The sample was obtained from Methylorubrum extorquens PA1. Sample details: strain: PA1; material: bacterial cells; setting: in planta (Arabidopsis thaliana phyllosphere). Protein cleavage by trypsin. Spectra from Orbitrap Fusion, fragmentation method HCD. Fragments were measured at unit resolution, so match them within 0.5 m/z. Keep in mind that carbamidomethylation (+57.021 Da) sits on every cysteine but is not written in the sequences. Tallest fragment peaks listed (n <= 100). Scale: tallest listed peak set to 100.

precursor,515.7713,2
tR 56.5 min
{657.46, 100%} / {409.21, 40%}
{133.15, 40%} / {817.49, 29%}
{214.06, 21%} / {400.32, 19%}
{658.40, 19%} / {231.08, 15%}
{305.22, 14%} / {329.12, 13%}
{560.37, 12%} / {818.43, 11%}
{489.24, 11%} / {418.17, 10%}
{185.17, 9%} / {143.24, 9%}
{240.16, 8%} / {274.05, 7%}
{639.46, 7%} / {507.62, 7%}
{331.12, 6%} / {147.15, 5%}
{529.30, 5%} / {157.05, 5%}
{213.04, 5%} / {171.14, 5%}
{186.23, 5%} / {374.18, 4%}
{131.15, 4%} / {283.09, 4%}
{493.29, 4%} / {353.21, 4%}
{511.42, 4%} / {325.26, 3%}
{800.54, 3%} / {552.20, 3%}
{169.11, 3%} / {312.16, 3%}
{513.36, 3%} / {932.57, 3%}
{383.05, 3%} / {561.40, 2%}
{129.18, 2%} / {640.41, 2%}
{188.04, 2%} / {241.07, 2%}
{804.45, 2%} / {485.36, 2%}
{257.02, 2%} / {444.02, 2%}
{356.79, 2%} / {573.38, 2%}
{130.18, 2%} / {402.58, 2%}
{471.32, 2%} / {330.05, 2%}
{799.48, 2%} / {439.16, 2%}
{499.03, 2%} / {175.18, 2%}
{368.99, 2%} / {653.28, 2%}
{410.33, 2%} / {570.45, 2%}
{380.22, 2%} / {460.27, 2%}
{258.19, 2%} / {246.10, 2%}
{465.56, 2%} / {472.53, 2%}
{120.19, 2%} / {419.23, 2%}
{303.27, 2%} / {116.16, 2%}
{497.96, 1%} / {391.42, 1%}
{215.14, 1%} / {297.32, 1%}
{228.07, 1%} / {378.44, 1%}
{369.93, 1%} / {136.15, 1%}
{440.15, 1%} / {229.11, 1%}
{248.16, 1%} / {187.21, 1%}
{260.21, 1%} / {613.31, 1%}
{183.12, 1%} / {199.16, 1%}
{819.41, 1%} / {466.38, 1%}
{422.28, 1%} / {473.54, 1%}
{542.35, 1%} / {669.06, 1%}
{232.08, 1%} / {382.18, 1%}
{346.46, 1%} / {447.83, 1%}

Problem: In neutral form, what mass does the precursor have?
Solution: 1029.528 Da, obtained as 2 × (m/z − 1.00728).

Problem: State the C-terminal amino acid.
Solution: It is lysine (K).

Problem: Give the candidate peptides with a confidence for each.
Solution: (carb)-GICPAALGTK, 0.85; or none of these, 0.15

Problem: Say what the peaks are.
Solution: 129.18 = y1-H2O+ | 147.15 = y1+ | 214.06 = b2+ | 231.08 = y2-NH3+ | 305.22 = y3+ | 329.12 = y7++ | 374.18 = b3+ | 400.32 = y4-H2O+ | 409.21 = y8++ | 418.17 = y4+ | 419.23 = y4+ 13C | 489.24 = y5+ | 560.37 = y6+ | 561.40 = y6+ 13C | 639.46 = y7-H2O+ | 657.46 = y7+ | 658.40 = y7+ 13C | 817.49 = y8+ | 818.43 = y8+ 13C

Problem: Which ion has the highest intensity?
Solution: The signal at m/z 657.46 is annotated y7+: the last 7 residues (PAALGTK), charge 1+.

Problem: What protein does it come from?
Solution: Putative PQQ-linked dehydrogenase (TK0001_4166, A0A2N9ATZ4), residues 411 to 420 (other genes whose proteins hold it: 2).

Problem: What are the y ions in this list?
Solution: y1, y3, y4, y5, y6, y7 and y8.